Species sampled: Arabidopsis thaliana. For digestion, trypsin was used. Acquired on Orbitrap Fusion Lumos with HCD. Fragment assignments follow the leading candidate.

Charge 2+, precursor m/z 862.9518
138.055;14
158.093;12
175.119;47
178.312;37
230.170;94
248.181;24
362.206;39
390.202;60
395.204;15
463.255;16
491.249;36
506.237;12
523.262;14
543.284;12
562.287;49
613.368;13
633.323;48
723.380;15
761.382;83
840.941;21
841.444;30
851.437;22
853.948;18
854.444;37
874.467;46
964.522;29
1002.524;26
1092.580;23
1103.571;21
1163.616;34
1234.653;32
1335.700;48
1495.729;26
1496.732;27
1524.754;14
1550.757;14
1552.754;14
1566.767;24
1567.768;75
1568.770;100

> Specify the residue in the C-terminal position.
R (arginine).

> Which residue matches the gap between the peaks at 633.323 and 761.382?
The spacing comes out at 128.059. That corresponds to glutamine (Q), residue mass 128.059.

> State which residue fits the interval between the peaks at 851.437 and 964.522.
Delta = 113.085; match: leucine or isoleucine (L/I) (residue mass 113.084).

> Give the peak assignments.
230.170 is cleaved tag, 761.382 is b5, 390.202 is b1, 562.287 is b3, 1335.700 is y12, 633.323 is b4, 175.119 is y1, 874.467 is b6, 362.206 is a1, 854.444 is parent-NH3²⁺, 491.249 is b2, 1163.616 is y10, 1234.653 is y11, 964.522 is y8, 1002.524 is b7, 1092.580 is y9, 851.437 is y7, 1103.571 is b8, 853.948 is parent-H2O²⁺, 463.255 is a2, 395.204 is y3, 723.380 is y6, 523.262 is y4, 506.237 is y4-NH3, 158.093 is y1-NH3

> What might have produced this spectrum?
[+229.1629]-C[+57.0215]TAAQLQTVQGYR
Certainty: firm, 99%
Competing matches: nothing close